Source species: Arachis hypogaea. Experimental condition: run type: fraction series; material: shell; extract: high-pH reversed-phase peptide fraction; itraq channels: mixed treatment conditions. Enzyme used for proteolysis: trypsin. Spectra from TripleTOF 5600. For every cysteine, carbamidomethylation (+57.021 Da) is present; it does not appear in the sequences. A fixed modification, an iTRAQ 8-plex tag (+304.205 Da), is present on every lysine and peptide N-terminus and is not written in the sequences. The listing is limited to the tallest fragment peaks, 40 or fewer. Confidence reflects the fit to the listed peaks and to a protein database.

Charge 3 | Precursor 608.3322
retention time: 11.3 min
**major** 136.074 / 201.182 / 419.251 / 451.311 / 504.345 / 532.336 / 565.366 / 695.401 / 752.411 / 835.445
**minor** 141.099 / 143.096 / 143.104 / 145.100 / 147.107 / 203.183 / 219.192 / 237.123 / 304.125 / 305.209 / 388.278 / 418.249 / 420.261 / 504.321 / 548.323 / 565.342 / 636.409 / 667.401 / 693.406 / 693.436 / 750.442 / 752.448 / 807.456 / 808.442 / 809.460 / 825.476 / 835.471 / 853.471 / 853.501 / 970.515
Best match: NLYGTYGGGANK
How sure: 99%
PTMs: only the fixed ones
Monoisotopic mass: 1821.9835 Da
Precursor mass error: -4.8 ppm
Fragment annotation: 136.074: imm. Y | 305.209: tag ion | 419.251: b1 | 451.311: y1 | 504.345: a2 | 532.336: b2 | 548.323: y2-NH3 | 565.366: y2 | 636.409: y3 | 667.401: a3 | 693.406: y4 | 695.401: b3 | 750.442: y5 | 752.411: b4 | 807.456: y6 | 825.476: a5 | 835.471: b5-H2O | 853.471: b5 | 970.515: y7